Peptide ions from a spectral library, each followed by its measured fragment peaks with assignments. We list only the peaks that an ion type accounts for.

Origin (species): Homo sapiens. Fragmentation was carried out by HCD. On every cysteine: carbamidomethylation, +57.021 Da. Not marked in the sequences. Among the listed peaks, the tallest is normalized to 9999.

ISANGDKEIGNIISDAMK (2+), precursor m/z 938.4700
MZ=1762.881|INT=2554 y17+
MZ=1604.786|INT=1837 y15+
MZ=1490.748|INT=2374 y14+
MZ=1318.705|INT=2840 y12+
MZ=1212.631|INT=2861 b12+
MZ=1190.614|INT=4339 y11+
MZ=1173.589|INT=1987 y11-NH3+
MZ=1099.534|INT=1896 b11+
MZ=1061.559|INT=6496 y10+
MZ=948.480|INT=9999 y9+
MZ=929.475|INT=3006 p-H2O++
MZ=928.477|INT=2567 b9+
MZ=881.940|INT=3277 y17++
MZ=815.390|INT=3449 b8+
MZ=664.336|INT=4531 y6+
MZ=551.248|INT=7152 y5+
MZ=464.219|INT=2606 y4+
MZ=349.190|INT=4694 y3+
MZ=278.154|INT=4289 y2+
MZ=254.151|INT=1899 b3-H2O+
MZ=201.124|INT=2600 b2+
MZ=147.113|INT=5188 y1+
MZ=130.087|INT=2087 y1-NH3+
MZ=129.103|INT=4262 y1-H2O+
Assignment confidence: very high, 99%

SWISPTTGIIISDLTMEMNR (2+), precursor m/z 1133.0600
MZ=1791.889|INT=9999 y16+
MZ=1593.802|INT=1479 y14+
MZ=1492.740|INT=6733 y13+
MZ=1322.649|INT=8285 y11+
MZ=1209.562|INT=9389 y10+
MZ=1096.475|INT=8432 y9+
MZ=894.410|INT=3139 y7+
MZ=781.331|INT=1385 y6+
MZ=474.230|INT=1300 b4+
MZ=470.260|INT=1688 int(PTTGI)
MZ=387.201|INT=3088 b3+
MZ=357.176|INT=1681 int(PTTG)
MZ=274.120|INT=8959 b2+
MZ=246.124|INT=3225 a2+
MZ=215.139|INT=2878 int(LT)
MZ=201.123|INT=2473 int(IS)
MZ=175.119|INT=2563 y1+
Assignment confidence: very high, 99%